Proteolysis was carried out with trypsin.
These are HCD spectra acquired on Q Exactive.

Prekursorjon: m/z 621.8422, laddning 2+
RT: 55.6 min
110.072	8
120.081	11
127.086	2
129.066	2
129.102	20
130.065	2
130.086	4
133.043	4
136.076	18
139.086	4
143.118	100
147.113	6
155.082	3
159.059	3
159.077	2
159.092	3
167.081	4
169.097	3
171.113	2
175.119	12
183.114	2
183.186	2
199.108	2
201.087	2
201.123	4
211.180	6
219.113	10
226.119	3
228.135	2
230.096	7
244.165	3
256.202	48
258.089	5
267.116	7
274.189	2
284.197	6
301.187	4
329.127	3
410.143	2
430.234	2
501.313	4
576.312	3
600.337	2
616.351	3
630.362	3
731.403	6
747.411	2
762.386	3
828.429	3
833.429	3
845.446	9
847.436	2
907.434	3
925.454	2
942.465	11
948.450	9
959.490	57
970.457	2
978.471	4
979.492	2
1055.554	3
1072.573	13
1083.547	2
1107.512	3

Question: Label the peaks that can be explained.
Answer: 143.118 [a_1], 171.113 [b_1], 175.119 [y_1], 228.135 [internal IN], 256.202 [a_2], 274.189 [y_2], 284.197 [b_2], 501.313 [y_4], 630.362 [y_5], 731.403 [y_6], 845.446 [y_7], 942.465 [y_8-17], 959.490 [y_8], 1055.554 [y_9-17], 1072.573 [y_9]

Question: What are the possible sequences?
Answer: [Carbamidomethyl]-IINNTENLVR
Reliability: 0.85

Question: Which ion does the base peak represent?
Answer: The peak at m/z 143.118 is a_1: the first residue (I), charge 1+, minus CO.

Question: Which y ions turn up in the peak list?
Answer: y1, y2, y4, y5, y6, y7, y8 and y9.

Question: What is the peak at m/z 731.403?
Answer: m/z 731.403 is labelled y_6, which refers to the last 6 residues (TENLVR), charge 1+.